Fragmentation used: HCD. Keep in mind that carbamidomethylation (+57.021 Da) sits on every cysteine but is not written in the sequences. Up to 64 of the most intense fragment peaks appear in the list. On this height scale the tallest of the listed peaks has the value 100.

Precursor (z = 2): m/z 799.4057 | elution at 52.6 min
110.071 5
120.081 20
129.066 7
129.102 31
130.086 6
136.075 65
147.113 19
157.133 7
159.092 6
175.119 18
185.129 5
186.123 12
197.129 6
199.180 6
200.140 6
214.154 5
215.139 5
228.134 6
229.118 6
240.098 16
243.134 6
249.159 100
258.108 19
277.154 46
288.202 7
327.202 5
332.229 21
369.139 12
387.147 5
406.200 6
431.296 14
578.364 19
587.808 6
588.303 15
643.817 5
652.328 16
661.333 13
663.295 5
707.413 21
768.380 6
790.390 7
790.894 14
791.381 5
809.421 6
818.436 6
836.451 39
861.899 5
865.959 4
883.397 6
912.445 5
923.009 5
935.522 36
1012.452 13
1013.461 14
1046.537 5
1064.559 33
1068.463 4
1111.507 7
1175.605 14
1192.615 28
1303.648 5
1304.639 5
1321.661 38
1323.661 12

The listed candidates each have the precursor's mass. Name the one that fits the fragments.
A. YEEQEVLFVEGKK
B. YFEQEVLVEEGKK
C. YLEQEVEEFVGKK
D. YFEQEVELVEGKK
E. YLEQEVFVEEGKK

Choice C (YLEQEVEEFVGKK). Match counts for b and y ions: 3 for A, 2 for B, 14 for C, 2 for D and 11 for E.

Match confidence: very strong, 99%
What each peak is:
immonium F: 120.081
y1-18: 129.102
y1-17: 130.086
immonium Y: 136.075
y1: 147.113
int GK: 186.123
int LE-28: 215.139
int EV: 229.118
int EQ-18: 240.098
int LE: 243.134
a2: 249.159
int EQ: 258.108
b2: 277.154
y3: 332.229
int EQE-18: 369.139
int EQE: 387.147
b3: 406.200
y4: 431.296
y5: 578.364
y10-18^2: 587.808
y10-17^2: 588.303
y11-18^2: 652.328
y11^2: 661.333
b5: 663.295
y6: 707.413
prec-17^2: 790.894
y7-18: 818.436
y7: 836.451
y8: 935.522
y9: 1064.559
y10: 1192.615
y11-18: 1303.648
y11-17: 1304.639
y11: 1321.661